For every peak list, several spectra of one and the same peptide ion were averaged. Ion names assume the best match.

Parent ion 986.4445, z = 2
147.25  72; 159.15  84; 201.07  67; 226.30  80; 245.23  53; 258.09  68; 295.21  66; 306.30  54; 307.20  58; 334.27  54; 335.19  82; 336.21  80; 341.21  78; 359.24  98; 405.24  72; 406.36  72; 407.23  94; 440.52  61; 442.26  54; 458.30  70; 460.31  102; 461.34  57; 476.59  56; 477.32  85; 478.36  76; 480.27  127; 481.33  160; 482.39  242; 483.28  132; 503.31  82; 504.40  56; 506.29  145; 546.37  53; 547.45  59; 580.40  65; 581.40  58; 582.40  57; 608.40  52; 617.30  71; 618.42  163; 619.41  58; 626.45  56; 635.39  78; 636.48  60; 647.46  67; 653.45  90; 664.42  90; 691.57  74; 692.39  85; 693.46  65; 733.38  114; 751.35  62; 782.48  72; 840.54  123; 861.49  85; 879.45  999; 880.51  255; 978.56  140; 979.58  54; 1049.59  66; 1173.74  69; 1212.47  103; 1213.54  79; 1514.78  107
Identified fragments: 147.25: y1 +K | 506.29: y4 +EDD | 635.39: y5 +E | 782.48: y6 +F | 879.45: y7 +P | 978.56: y8 +V | 1049.59: y9 +A | 1212.47: y10 +Y | 1514.78: y13 +TNS | 359.24: b4 | 458.30: b5 +V | 245.23: y2-17 | 617.30: y5-18 | 861.49: y7-18 | 226.30: b3-18 | 341.21: b4-18 | 1173.74: b12-17 | 880.51: y7 M+1 | 979.58: y8 M+1 | 1213.54: y10 M+1
Peptide call: GSVDVTNSYAVPFEEDDK (prob. 99%)
Modified residues: none
Theoretical neutral mass: 1970.8745 Da

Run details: This one is from Zea mays. Fragmentation: HCD. The fragment scans are low resolution (about ±0.5 m/z).